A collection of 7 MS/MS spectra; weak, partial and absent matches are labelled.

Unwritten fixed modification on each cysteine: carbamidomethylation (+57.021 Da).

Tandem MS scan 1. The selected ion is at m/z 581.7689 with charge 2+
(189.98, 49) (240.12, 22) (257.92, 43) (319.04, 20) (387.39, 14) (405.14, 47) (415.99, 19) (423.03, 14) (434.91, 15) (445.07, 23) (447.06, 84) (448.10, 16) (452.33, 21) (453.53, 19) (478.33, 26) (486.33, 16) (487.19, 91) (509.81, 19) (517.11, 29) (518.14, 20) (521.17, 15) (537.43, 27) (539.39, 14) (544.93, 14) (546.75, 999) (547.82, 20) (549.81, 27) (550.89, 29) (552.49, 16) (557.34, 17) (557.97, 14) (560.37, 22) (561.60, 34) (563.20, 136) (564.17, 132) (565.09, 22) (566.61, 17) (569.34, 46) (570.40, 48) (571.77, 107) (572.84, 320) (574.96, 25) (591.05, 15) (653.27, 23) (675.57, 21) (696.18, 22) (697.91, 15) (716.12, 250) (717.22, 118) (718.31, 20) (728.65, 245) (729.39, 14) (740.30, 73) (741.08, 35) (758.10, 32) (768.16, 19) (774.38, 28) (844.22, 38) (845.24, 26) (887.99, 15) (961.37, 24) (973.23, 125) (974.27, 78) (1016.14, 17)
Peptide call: (+42.01)-M(+15.99)EQPTIEEK - confident
From protein: Uncharacterized protein (KP509_12G082700, A0A8T2TKM8) | Precursor neutral mass: 1161.523 Da
Peak labels:
(189.98, 49) [b1] (240.12, 22) [unknown] (257.92, 43) [y2-H2O] (319.04, 20) [b2] (387.39, 14) [unknown] (405.14, 47) [y3] (415.99, 19) [unknown] (423.03, 14) [unknown] (434.91, 15) [unknown] (445.07, 23) [unknown] (447.06, 84) [b3] (448.10, 16) [b3 isotope] (452.33, 21) [unknown] (453.53, 19) [unknown] (478.33, 26) [unknown] (486.33, 16) [unknown] (487.19, 91) [y8++] (509.81, 19) [unknown] (517.11, 29) [unknown] (518.14, 20) [unknown] (521.17, 15) [unknown] (537.43, 27) [unknown] (539.39, 14) [unknown] (544.93, 14) [unknown] (546.75, 999) [unknown] (547.82, 20) [unknown] (549.81, 27) [unknown] (550.89, 29) [unknown] (552.49, 16) [unknown] (557.34, 17) [unknown] (557.97, 14) [unknown] (560.37, 22) [unknown] (561.60, 34) [unknown] (563.20, 136) [unknown] (564.17, 132) [unknown] (565.09, 22) [unknown] (566.61, 17) [unknown] (569.34, 46) [unknown] (570.40, 48) [unknown] (571.77, 107) [unknown] (572.84, 320) [precursor-H2O++] (574.96, 25) [unknown] (591.05, 15) [unknown] (653.27, 23) [unknown] (675.57, 21) [unknown] (696.18, 22) [unknown] (697.91, 15) [unknown] (716.12, 250) [y6] (717.22, 118) [y6 isotope] (718.31, 20) [unknown] (728.65, 245) [unknown] (729.39, 14) [unknown] (740.30, 73) [unknown] (741.08, 35) [unknown] (758.10, 32) [b6] (768.16, 19) [unknown] (774.38, 28) [unknown] (844.22, 38) [y7] (845.24, 26) [y7 isotope] (887.99, 15) [unknown] (961.37, 24) [unknown] (973.23, 125) [y8] (974.27, 78) [y8 isotope] (1016.14, 17) [unknown]

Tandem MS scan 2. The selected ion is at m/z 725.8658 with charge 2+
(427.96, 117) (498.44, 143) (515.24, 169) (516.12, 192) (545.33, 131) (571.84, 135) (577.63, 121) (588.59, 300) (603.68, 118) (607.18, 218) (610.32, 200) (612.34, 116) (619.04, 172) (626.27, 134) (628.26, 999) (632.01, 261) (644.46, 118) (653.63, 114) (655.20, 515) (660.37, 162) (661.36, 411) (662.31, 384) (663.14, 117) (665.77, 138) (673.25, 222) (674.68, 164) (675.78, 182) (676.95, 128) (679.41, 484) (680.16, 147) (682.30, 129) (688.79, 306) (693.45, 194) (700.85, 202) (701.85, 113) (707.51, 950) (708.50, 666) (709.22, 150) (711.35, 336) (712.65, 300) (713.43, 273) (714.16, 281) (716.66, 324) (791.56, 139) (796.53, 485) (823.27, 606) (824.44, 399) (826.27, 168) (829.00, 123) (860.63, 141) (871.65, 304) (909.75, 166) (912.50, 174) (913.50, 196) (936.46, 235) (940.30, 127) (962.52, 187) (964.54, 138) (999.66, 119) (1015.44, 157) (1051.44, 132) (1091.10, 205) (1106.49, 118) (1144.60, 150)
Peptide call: STVINLPAPSYTMG - possible
Precursor neutral mass: 1449.717 Da
Peak labels:
(427.96, 117) [unknown] (498.44, 143) [unknown] (515.24, 169) [b5] (516.12, 192) [unknown] (545.33, 131) [unknown] (571.84, 135) [unknown] (577.63, 121) [unknown] (588.59, 300) [unknown] (603.68, 118) [unknown] (607.18, 218) [unknown] (610.32, 200) [b6-H2O] (612.34, 116) [unknown] (619.04, 172) [unknown] (626.27, 134) [unknown] (628.26, 999) [b6] (632.01, 261) [unknown] (644.46, 118) [unknown] (653.63, 114) [unknown] (655.20, 515) [y6] (660.37, 162) [unknown] (661.36, 411) [unknown] (662.31, 384) [unknown] (663.14, 117) [unknown] (665.77, 138) [unknown] (673.25, 222) [unknown] (674.68, 164) [unknown] (675.78, 182) [unknown] (676.95, 128) [unknown] (679.41, 484) [unknown] (680.16, 147) [unknown] (682.30, 129) [unknown] (688.79, 306) [unknown] (693.45, 194) [unknown] (700.85, 202) [unknown] (701.85, 113) [unknown] (707.51, 950) [unknown] (708.50, 666) [unknown] (709.22, 150) [unknown] (711.35, 336) [unknown] (712.65, 300) [unknown] (713.43, 273) [unknown] (714.16, 281) [unknown] (716.66, 324) [precursor-H2O++] (791.56, 139) [unknown] (796.53, 485) [b8] (823.27, 606) [y8] (824.44, 399) [y8 isotope] (826.27, 168) [unknown] (829.00, 123) [unknown] (860.63, 141) [unknown] (871.65, 304) [unknown] (909.75, 166) [unknown] (912.50, 174) [unknown] (913.50, 196) [unknown] (936.46, 235) [y9] (940.30, 127) [unknown] (962.52, 187) [b10-H2O] (964.54, 138) [unknown] (999.66, 119) [unknown] (1015.44, 157) [unknown] (1051.44, 132) [unknown] (1091.10, 205) [unknown] (1106.49, 118) [unknown] (1144.60, 150) [unknown]

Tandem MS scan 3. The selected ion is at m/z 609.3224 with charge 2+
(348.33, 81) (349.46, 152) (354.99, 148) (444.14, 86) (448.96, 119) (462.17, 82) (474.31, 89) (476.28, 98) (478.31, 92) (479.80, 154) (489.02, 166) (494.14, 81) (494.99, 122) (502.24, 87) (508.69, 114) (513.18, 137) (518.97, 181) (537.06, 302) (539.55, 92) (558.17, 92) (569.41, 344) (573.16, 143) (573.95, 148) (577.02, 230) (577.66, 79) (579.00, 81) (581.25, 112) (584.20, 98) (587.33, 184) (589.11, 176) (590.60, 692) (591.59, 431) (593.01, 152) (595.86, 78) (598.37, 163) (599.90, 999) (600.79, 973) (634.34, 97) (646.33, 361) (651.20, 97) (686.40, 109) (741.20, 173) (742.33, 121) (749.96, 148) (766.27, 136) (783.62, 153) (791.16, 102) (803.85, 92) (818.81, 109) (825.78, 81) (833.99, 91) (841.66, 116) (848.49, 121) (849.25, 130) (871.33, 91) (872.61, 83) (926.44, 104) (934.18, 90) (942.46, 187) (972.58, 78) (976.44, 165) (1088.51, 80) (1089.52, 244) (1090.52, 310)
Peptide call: KLQSDLADAEK - confident
From protein: Uncharacterized protein (KP509_04G021100, A0A8T2UXX3) | Precursor neutral mass: 1216.630 Da
Peak labels:
(348.33, 81) [unknown] (349.46, 152) [unknown] (354.99, 148) [unknown] (444.14, 86) [y4-H2O] (448.96, 119) [unknown] (462.17, 82) [y4] (474.31, 89) [unknown] (476.28, 98) [unknown] (478.31, 92) [unknown] (479.80, 154) [unknown] (489.02, 166) [unknown] (494.14, 81) [unknown] (494.99, 122) [unknown] (502.24, 87) [unknown] (508.69, 114) [unknown] (513.18, 137) [unknown] (518.97, 181) [unknown] (537.06, 302) [unknown] (539.55, 92) [unknown] (558.17, 92) [unknown] (569.41, 344) [unknown] (573.16, 143) [unknown] (573.95, 148) [unknown] (577.02, 230) [unknown] (577.66, 79) [unknown] (579.00, 81) [unknown] (581.25, 112) [unknown] (584.20, 98) [unknown] (587.33, 184) [unknown] (589.11, 176) [unknown] (590.60, 692) [unknown] (591.59, 431) [unknown] (593.01, 152) [unknown] (595.86, 78) [unknown] (598.37, 163) [unknown] (599.90, 999) [precursor-H2O++] (600.79, 973) [unknown] (634.34, 97) [unknown] (646.33, 361) [y6] (651.20, 97) [unknown] (686.40, 109) [unknown] (741.20, 173) [unknown] (742.33, 121) [unknown] (749.96, 148) [unknown] (766.27, 136) [unknown] (783.62, 153) [unknown] (791.16, 102) [unknown] (803.85, 92) [unknown] (818.81, 109) [unknown] (825.78, 81) [unknown] (833.99, 91) [unknown] (841.66, 116) [unknown] (848.49, 121) [y8] (849.25, 130) [unknown] (871.33, 91) [b8] (872.61, 83) [unknown] (926.44, 104) [unknown] (934.18, 90) [unknown] (942.46, 187) [b9] (972.58, 78) [unknown] (976.44, 165) [y9] (1088.51, 80) [unknown] (1089.52, 244) [y10] (1090.52, 310) [unknown]

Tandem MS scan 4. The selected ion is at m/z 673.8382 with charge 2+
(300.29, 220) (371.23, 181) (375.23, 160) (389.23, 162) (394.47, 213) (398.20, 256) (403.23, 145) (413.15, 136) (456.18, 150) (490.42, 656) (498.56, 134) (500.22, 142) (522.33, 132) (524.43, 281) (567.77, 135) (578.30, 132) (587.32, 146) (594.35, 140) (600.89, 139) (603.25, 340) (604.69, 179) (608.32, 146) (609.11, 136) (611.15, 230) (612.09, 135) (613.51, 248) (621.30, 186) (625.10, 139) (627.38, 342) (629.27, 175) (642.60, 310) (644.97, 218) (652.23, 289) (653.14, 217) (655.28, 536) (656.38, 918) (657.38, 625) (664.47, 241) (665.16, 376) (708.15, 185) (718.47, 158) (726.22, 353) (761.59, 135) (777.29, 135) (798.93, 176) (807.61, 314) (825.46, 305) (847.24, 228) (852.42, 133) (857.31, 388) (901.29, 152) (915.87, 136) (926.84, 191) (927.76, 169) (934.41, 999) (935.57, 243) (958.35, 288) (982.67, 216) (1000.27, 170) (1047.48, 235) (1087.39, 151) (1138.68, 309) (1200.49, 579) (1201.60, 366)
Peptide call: (+42.01)-AADLSEDITELK - confident
From protein: Calcyclin-binding protein (KP509_05G003400, A0A8T2URA5) | Precursor neutral mass: 1345.662 Da
Peak labels:
(300.29, 220) [unknown] (371.23, 181) [unknown] (375.23, 160) [unknown] (389.23, 162) [y3] (394.47, 213) [unknown] (398.20, 256) [unknown] (403.23, 145) [unknown] (413.15, 136) [b4] (456.18, 150) [unknown] (490.42, 656) [unknown] (498.56, 134) [unknown] (500.22, 142) [b5] (522.33, 132) [unknown] (524.43, 281) [y9++] (567.77, 135) [unknown] (578.30, 132) [unknown] (587.32, 146) [unknown] (594.35, 140) [unknown] (600.89, 139) [unknown] (603.25, 340) [y5] (604.69, 179) [unknown] (608.32, 146) [unknown] (609.11, 136) [unknown] (611.15, 230) [b6-H2O] (612.09, 135) [unknown] (613.51, 248) [unknown] (621.30, 186) [unknown] (625.10, 139) [unknown] (627.38, 342) [unknown] (629.27, 175) [b6] (642.60, 310) [unknown] (644.97, 218) [unknown] (652.23, 289) [unknown] (653.14, 217) [unknown] (655.28, 536) [unknown] (656.38, 918) [unknown] (657.38, 625) [unknown] (664.47, 241) [unknown] (665.16, 376) [precursor-H2O++] (708.15, 185) [unknown] (718.47, 158) [y6] (726.22, 353) [b7-H2O] (761.59, 135) [unknown] (777.29, 135) [unknown] (798.93, 176) [unknown] (807.61, 314) [unknown] (825.46, 305) [unknown] (847.24, 228) [y7] (852.42, 133) [unknown] (857.31, 388) [b8] (901.29, 152) [unknown] (915.87, 136) [unknown] (926.84, 191) [unknown] (927.76, 169) [unknown] (934.41, 999) [y8] (935.57, 243) [y8 isotope] (958.35, 288) [b9] (982.67, 216) [unknown] (1000.27, 170) [unknown] (1047.48, 235) [y9] (1087.39, 151) [b10] (1138.68, 309) [unknown] (1200.49, 579) [b11] (1201.60, 366) [b11 isotope]

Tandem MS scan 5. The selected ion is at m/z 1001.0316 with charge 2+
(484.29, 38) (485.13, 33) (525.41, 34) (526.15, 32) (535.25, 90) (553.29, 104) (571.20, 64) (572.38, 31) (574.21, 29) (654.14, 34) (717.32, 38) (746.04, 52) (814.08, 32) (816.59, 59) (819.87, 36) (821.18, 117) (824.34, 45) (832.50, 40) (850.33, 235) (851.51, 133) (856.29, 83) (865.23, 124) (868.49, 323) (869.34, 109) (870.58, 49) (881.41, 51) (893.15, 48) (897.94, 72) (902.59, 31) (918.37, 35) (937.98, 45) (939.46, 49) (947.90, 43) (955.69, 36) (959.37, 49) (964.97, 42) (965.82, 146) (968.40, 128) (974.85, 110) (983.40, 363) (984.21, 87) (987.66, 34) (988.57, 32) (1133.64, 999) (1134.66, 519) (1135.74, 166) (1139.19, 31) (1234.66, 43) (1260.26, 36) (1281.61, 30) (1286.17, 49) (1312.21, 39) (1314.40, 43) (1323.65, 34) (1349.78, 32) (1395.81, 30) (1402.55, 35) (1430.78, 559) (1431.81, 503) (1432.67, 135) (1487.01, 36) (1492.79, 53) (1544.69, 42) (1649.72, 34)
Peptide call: ASDSPLPTVPGYDVSGVIVK - probable
From protein: Enoyl reductase (ER) domain-containing protein (KP509_05G034600, A0A8T2UMV8) | Precursor neutral mass: 2000.049 Da
Peak labels:
(484.29, 38) [unknown] (485.13, 33) [unknown] (525.41, 34) [unknown] (526.15, 32) [unknown] (535.25, 90) [unknown] (553.29, 104) [b6-H2O] (571.20, 64) [b6] (572.38, 31) [b6 isotope] (574.21, 29) [unknown] (654.14, 34) [unknown] (717.32, 38) [unknown] (746.04, 52) [unknown] (814.08, 32) [unknown] (816.59, 59) [y8] (819.87, 36) [unknown] (821.18, 117) [y16++] (824.34, 45) [unknown] (832.50, 40) [unknown] (850.33, 235) [b9-H2O] (851.51, 133) [b9-H2O isotope] (856.29, 83) [unknown] (865.23, 124) [unknown] (868.49, 323) [b9] (869.34, 109) [b9 isotope] (870.58, 49) [unknown] (881.41, 51) [unknown] (893.15, 48) [unknown] (897.94, 72) [unknown] (902.59, 31) [unknown] (918.37, 35) [unknown] (937.98, 45) [unknown] (939.46, 49) [unknown] (947.90, 43) [unknown] (955.69, 36) [unknown] (959.37, 49) [unknown] (964.97, 42) [unknown] (965.82, 146) [y19++ or b10] (968.40, 128) [unknown] (974.85, 110) [unknown] (983.40, 363) [unknown] (984.21, 87) [unknown] (987.66, 34) [unknown] (988.57, 32) [unknown] (1133.64, 999) [y11] (1134.66, 519) [y11 isotope] (1135.74, 166) [unknown] (1139.19, 31) [unknown] (1234.66, 43) [unknown] (1260.26, 36) [unknown] (1281.61, 30) [unknown] (1286.17, 49) [unknown] (1312.21, 39) [unknown] (1314.40, 43) [unknown] (1323.65, 34) [unknown] (1349.78, 32) [unknown] (1395.81, 30) [unknown] (1402.55, 35) [unknown] (1430.78, 559) [y14] (1431.81, 503) [y14 isotope] (1432.67, 135) [unknown] (1487.01, 36) [unknown] (1492.79, 53) [unknown] (1544.69, 42) [unknown] (1649.72, 34) [unknown]

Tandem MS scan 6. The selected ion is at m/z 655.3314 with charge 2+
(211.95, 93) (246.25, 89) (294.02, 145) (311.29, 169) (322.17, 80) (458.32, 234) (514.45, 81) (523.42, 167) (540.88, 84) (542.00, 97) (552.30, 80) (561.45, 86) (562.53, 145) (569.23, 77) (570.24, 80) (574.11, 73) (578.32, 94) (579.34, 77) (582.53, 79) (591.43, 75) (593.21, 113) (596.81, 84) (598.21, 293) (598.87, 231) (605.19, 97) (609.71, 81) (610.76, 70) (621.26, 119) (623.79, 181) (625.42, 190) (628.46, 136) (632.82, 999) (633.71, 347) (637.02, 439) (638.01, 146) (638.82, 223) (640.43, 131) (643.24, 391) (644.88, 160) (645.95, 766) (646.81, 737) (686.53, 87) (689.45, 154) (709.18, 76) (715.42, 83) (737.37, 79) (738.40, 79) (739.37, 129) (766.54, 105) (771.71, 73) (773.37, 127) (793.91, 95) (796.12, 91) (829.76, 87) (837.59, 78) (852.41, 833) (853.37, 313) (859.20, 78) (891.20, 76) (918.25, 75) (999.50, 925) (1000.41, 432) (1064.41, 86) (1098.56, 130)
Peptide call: NPVFYQWEVK - confident
From protein: Alpha-MPP (KP509_14G086800, A0A8T2TBP3) | Precursor neutral mass: 1308.648 Da
Peak labels:
(211.95, 93) [b2] (246.25, 89) [y2] (294.02, 145) [unknown] (311.29, 169) [b3] (322.17, 80) [unknown] (458.32, 234) [b4] (514.45, 81) [unknown] (523.42, 167) [unknown] (540.88, 84) [unknown] (542.00, 97) [unknown] (552.30, 80) [unknown] (561.45, 86) [y4] (562.53, 145) [unknown] (569.23, 77) [unknown] (570.24, 80) [unknown] (574.11, 73) [unknown] (578.32, 94) [unknown] (579.34, 77) [unknown] (582.53, 79) [unknown] (591.43, 75) [unknown] (593.21, 113) [unknown] (596.81, 84) [unknown] (598.21, 293) [unknown] (598.87, 231) [unknown] (605.19, 97) [unknown] (609.71, 81) [unknown] (610.76, 70) [unknown] (621.26, 119) [b5] (623.79, 181) [unknown] (625.42, 190) [unknown] (628.46, 136) [unknown] (632.82, 999) [unknown] (633.71, 347) [unknown] (637.02, 439) [unknown] (638.01, 146) [unknown] (638.82, 223) [unknown] (640.43, 131) [unknown] (643.24, 391) [unknown] (644.88, 160) [unknown] (645.95, 766) [precursor-H2O++] (646.81, 737) [unknown] (686.53, 87) [unknown] (689.45, 154) [y5] (709.18, 76) [unknown] (715.42, 83) [unknown] (737.37, 79) [unknown] (738.40, 79) [unknown] (739.37, 129) [unknown] (766.54, 105) [unknown] (771.71, 73) [unknown] (773.37, 127) [unknown] (793.91, 95) [unknown] (796.12, 91) [unknown] (829.76, 87) [unknown] (837.59, 78) [unknown] (852.41, 833) [y6] (853.37, 313) [y6 isotope] (859.20, 78) [unknown] (891.20, 76) [unknown] (918.25, 75) [unknown] (999.50, 925) [y7] (1000.41, 432) [y7 isotope] (1064.41, 86) [b8] (1098.56, 130) [y8]

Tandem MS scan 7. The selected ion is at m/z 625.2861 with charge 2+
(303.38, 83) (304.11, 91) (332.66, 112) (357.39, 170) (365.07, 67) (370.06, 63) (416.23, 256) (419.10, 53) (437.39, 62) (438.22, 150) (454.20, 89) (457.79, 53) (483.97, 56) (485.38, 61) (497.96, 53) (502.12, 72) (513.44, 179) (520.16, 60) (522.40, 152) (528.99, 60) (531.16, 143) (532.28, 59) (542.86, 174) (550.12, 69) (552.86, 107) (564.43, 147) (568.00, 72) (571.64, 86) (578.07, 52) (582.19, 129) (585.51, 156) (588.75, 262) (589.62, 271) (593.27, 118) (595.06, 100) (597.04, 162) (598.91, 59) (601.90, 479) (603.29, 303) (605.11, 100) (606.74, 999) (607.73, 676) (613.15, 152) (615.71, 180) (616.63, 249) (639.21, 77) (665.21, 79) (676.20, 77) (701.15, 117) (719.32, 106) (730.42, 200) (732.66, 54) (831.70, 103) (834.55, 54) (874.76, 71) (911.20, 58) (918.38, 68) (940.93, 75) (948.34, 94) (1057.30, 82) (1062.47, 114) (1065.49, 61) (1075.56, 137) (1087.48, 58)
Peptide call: TSDDTQADLQR - confident
From protein: Uncharacterized protein (KP509_34G055000, A0A8T2QK62) | Precursor neutral mass: 1248.558 Da
Peak labels:
(303.38, 83) [y2] (304.11, 91) [b3] (332.66, 112) [unknown] (357.39, 170) [unknown] (365.07, 67) [unknown] (370.06, 63) [unknown] (416.23, 256) [y3] (419.10, 53) [b4] (437.39, 62) [unknown] (438.22, 150) [unknown] (454.20, 89) [unknown] (457.79, 53) [unknown] (483.97, 56) [unknown] (485.38, 61) [unknown] (497.96, 53) [unknown] (502.12, 72) [b5-H2O] (513.44, 179) [unknown] (520.16, 60) [b5] (522.40, 152) [unknown] (528.99, 60) [unknown] (531.16, 143) [y4] (532.28, 59) [y4 isotope] (542.86, 174) [unknown] (550.12, 69) [unknown] (552.86, 107) [unknown] (564.43, 147) [unknown] (568.00, 72) [unknown] (571.64, 86) [unknown] (578.07, 52) [unknown] (582.19, 129) [unknown] (585.51, 156) [unknown] (588.75, 262) [unknown] (589.62, 271) [unknown] (593.27, 118) [unknown] (595.06, 100) [unknown] (597.04, 162) [unknown] (598.91, 59) [unknown] (601.90, 479) [unknown] (603.29, 303) [unknown] (605.11, 100) [unknown] (606.74, 999) [unknown] (607.73, 676) [unknown] (613.15, 152) [unknown] (615.71, 180) [unknown] (616.63, 249) [unknown] (639.21, 77) [unknown] (665.21, 79) [unknown] (676.20, 77) [unknown] (701.15, 117) [b7-H2O] (719.32, 106) [b7] (730.42, 200) [y6] (732.66, 54) [unknown] (831.70, 103) [unknown] (834.55, 54) [unknown] (874.76, 71) [unknown] (911.20, 58) [unknown] (918.38, 68) [unknown] (940.93, 75) [unknown] (948.34, 94) [unknown] (1057.30, 82) [b10-H2O] (1062.47, 114) [unknown] (1065.49, 61) [unknown] (1075.56, 137) [b10] (1087.48, 58) [unknown]

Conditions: The specimen is from Ceratopteris richardii. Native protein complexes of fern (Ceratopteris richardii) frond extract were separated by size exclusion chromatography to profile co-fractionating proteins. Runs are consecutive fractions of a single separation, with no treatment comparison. Proteolytic enzyme: trypsin. MS/MS acquired on Orbitrap Fusion. Fragment m/z values are accurate only to about 0.5.